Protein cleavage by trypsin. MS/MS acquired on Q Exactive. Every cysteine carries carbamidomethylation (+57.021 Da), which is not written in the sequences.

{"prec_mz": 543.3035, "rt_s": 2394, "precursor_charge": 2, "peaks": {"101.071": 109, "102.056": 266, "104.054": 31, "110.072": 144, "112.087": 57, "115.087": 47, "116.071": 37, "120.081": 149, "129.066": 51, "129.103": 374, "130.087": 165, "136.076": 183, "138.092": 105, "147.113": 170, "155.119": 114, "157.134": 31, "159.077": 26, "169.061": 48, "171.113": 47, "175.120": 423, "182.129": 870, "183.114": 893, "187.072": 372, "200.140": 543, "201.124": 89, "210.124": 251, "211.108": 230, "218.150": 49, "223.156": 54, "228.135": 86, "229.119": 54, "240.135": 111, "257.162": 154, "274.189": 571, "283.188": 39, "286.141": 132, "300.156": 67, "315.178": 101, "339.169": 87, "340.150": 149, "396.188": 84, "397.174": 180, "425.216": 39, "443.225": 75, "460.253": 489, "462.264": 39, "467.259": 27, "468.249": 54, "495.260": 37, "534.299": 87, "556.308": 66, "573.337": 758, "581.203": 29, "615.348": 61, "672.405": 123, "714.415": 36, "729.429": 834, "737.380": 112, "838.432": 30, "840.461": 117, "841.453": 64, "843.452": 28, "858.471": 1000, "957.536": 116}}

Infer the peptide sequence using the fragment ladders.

Precursor at m/z 543.3035 and 2+, hence neutral mass 1084.592 Da.

The y series is read from the C-terminus and starts from water plus a proton (19.018):
y1 175.120: +156.102 = R
y2 274.189: +99.069 = V
y ion 460.253: +186.064 = a gap, perhaps W, or A + D, or E + G
y ion 573.337: +113.084 = L/I
y ion 672.405: +99.068 = V
y ion 729.429: +57.024 = G
y ion 858.471: +129.042 = E
y ion 957.536: +99.065 = V
Remaining mass between the last y ion and MH+: 128.06 = Q

Sequence with mass gaps: QVEGVL(186.064 Da)VR. L = Leu or Ile.

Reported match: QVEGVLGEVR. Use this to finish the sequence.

Gap 186.064 -> GE (186.064)
The peptide's calculated mass is 1084.588 Da.

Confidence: almost certain
Ions assigned: 101.07 [a1] | 102.06 [E immonium] | 112.09 [R-NH3 immonium] | 159.08 [int EG-CO] | 169.06 [int EG-H2O] | 171.11 [int LG] | 175.12 [y1] | 187.07 [int EG] | 200.14 [a2] | 201.12 [int VE-CO] | 210.12 [b2-H2O] | 211.11 [b2-NH3] | 228.14 [b2] | 229.12 [int VE] | 257.16 [y2-NH3] | 274.19 [y2] | 286.14 [int VEG] | 300.16 [int LGE] | 339.17 [b3-H2O] | 340.15 [b3-NH3] | 396.19 [b4-H2O] | 397.17 [b4-NH3] | 443.23 [y4-NH3] | 460.25 [y4] | 495.26 [b5-H2O] | 534.30 [parent-H2O^2] | 556.31 [y5-NH3] | 573.34 [y5] | 672.41 [y6] | 729.43 [y7] | 840.46 [y8-H2O] | 858.47 [y8] | 957.54 [y9]